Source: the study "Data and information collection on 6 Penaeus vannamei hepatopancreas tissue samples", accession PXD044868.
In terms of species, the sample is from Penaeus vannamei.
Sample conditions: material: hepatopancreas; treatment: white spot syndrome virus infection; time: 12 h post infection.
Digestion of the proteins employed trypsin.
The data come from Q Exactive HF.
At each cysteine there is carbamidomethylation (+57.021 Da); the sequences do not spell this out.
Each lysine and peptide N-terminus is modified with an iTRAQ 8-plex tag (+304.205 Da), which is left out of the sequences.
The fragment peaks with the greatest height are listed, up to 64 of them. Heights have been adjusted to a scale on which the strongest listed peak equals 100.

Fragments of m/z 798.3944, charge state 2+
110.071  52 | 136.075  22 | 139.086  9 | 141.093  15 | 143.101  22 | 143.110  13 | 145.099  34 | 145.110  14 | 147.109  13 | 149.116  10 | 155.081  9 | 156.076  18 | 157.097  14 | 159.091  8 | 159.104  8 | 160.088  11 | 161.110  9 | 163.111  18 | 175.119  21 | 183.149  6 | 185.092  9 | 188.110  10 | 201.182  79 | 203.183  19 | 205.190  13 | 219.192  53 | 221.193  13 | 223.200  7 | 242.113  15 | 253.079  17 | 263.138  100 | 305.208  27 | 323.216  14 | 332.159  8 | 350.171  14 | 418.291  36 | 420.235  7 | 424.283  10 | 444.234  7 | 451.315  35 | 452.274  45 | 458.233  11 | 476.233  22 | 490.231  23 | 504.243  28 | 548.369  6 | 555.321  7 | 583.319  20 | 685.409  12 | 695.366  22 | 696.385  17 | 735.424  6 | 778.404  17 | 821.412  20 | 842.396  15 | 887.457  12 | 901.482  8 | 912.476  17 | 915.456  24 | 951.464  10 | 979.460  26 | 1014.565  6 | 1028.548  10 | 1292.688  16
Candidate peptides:
- FQDM[+15.9949]HIPGSPF: high
Formula: C66[13C]7H106N17[15N]O20S | Precursor error: -0.9 ppm | Matched intensity: 34% | Protein match: Putative filamin-A isoform X4 (C7M84_021889, A0A3R7Q393) | Protein positions: 489-499 | Protein's organism: Penaeus vannamei | Precursor neutral mass: 1594.774 Da | Peptide ends: one end was not made by the enzyme
Marked peaks:
y(2): 263.14
y(3): 350.17
y(5): 504.24
b(1): 452.27
b(3): 695.37
b(4): 842.40
b(5): 979.46
b(5) 2+: 490.23
y(3)-H2O: 332.16
b(4)-CH4SO: 778.40
b(5)-CH4SO: 915.46
b(6)-CH4SO: 1028.55
a(1): 424.28
a(5): 951.46
PGS internal: 242.11
H immonium: 110.07